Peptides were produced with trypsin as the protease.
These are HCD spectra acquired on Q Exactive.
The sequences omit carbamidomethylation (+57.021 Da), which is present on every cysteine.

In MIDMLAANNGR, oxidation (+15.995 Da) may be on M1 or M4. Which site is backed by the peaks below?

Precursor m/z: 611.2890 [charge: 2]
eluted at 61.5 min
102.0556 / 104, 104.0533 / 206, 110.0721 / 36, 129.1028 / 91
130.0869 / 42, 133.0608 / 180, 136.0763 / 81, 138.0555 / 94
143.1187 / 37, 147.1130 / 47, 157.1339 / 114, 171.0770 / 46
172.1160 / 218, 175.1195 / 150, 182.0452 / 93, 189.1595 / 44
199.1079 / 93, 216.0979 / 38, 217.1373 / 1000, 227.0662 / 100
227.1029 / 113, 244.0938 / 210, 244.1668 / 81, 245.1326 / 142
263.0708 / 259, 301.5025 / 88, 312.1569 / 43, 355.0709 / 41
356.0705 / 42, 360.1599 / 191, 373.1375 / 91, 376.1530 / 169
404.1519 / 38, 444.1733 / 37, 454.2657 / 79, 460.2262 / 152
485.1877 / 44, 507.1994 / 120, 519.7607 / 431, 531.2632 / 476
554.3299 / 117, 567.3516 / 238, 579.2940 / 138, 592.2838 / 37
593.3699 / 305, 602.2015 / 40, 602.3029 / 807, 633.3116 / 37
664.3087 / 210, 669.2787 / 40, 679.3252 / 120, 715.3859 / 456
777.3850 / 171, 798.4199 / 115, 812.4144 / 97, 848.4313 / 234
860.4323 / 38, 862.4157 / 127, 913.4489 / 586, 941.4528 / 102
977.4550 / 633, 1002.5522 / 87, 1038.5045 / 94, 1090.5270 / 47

Result: site M4, MIDM(+15.99)LAANNGR. Supporting ion data: b2 at 245.1326, b3 at 360.1599 and y9 at 977.4550. Fit: M4, not M1.

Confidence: 99%
Ion assignments: 175.1195 (y1) | 460.2262 (y4) | 531.2632 (y5) | 602.3029 (y6) | 715.3859 (y7) | 862.4157 (y8) | 977.4550 (y9) | 1090.5270 (y10) | 245.1326 (b2) | 360.1599 (b3) | 507.1994 (b4) | 798.4199 (y8-CH4SO) | 913.4489 (y9-CH4SO) | 217.1373 (a2) | 579.2940 (parent-CH4SO++) | 263.0708 (int DM(+15.99)) | 376.1530 (int IDM(+15.99)) | 104.0533 (imm. M)